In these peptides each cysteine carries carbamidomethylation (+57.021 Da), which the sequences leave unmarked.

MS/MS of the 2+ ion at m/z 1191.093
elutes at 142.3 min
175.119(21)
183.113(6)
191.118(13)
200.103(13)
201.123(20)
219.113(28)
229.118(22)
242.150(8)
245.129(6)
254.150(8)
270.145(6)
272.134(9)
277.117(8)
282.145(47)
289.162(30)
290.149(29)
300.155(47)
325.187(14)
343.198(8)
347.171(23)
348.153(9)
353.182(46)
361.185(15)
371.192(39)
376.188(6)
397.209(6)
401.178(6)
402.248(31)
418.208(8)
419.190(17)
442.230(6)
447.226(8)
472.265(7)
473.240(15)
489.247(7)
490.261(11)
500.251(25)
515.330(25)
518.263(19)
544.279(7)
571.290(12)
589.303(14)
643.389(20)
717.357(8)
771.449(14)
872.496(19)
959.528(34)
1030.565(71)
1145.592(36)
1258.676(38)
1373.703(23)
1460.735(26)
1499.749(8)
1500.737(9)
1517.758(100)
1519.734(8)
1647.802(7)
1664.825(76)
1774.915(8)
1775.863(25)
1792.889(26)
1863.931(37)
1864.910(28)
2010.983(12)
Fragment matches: 175.12: y1, 191.12: internal-AF-CO, 200.10: internal-AQ, 201.12: a2, 219.11: internal-AF, 229.12: b2, 242.15: internal-QL, 272.13: y2-NH3, 282.15: b3-H2O, 289.16: y2, 290.15: internal-AAF, 300.16: b3, 343.20: a4, 347.17: internal-FAQ, 353.18: b4-H2O, 361.19: internal-AAFA, 371.19: b4, 402.25: y3, 418.21: internal-AFAQ, 500.25: b5-H2O, 515.33: y4, 518.26: b5, 571.29: b6-H2O, 589.30: b6, 643.39: y5, 717.36: b7, 771.45: y6, 872.50: y7, 959.53: y8, 1030.57: y9, 1145.59: y10, 1258.68: y11, 1373.70: y12, 1460.74: y13, 1499.75: y14-H2O, 1500.74: y14-NH3, 1517.76: y14, 1647.80: y15-NH3, 1664.83: y15, 1775.86: y16-NH3, 1792.89: y16, 1863.93: y17, 2010.98: y18
Likeliest peptide: EVAAFAQFGSDLDASTQQLLNR
Est. probability: 0.99
PTMs: none
Molecular formula: C103H161N29O36
Share of listed intensity explained: 85%
Bonds covered: 20 of 21
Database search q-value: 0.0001
Measured neutral mass: 2380.171 Da
Order taken from the database: E1-V2

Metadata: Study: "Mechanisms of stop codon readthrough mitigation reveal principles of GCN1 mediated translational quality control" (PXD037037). The study's record names Caenorhabditis elegans and Homo sapiens. Protease used: trypsin. Recorded with HCD fragmentation (instrument: Q Exactive HF).